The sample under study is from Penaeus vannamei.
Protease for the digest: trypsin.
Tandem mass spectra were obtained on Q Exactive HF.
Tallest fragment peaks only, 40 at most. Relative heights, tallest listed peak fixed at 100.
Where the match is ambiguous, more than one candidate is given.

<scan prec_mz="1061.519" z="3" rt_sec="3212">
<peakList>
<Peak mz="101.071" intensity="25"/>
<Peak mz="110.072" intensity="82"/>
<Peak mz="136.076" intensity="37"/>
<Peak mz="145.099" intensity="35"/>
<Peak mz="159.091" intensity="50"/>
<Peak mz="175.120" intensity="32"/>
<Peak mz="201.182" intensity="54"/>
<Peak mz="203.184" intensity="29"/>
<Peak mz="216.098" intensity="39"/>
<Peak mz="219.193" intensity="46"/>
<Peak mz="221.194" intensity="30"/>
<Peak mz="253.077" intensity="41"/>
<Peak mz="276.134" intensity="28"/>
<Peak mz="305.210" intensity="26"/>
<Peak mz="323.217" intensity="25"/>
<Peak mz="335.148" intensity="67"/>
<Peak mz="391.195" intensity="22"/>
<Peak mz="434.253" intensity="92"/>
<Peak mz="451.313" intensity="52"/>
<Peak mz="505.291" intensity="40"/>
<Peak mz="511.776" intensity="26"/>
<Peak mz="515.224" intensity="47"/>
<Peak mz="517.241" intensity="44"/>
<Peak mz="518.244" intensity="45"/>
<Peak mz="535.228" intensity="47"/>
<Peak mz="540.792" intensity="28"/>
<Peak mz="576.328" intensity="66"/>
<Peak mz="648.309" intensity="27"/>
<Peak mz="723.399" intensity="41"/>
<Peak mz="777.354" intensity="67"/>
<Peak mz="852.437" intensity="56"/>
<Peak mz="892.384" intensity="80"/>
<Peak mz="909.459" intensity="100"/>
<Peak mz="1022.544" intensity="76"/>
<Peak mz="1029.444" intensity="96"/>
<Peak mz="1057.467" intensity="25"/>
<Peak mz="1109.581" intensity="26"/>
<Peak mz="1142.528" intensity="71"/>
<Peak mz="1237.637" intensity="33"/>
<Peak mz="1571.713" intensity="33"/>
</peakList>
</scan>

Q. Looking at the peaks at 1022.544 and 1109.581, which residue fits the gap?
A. A residue mass of 87.032, that of serine (S), matches the observed gap of 87.037.

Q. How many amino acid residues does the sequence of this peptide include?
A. 25 residues long.

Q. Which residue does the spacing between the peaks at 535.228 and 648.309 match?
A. Here the gap is 113.081, a match for leucine or isoleucine (L/I) with its residue mass of 113.084.

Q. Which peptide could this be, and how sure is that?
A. [+304.2054]-EAAFEGISQFQVDNSILHDEIAEC[+57.0215]R, secure

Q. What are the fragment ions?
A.
y1+	175.120
y2+	335.148
y4+	535.228
y5+	648.309
y6+	777.354
y7+	892.384
y8+	1029.444
y8++	515.224
y9+	1142.528
y13+	1571.713
b1+	434.253
b2+	505.291
b3+	576.328
b4+	723.399
b5+	852.437
b6+	909.459
b7+	1022.544
b8+	1109.581
b9+	1237.637
internal-SQ	216.098
internal-QF	276.134
immonium Q	101.071
immonium H	110.072
cleaved tag	305.210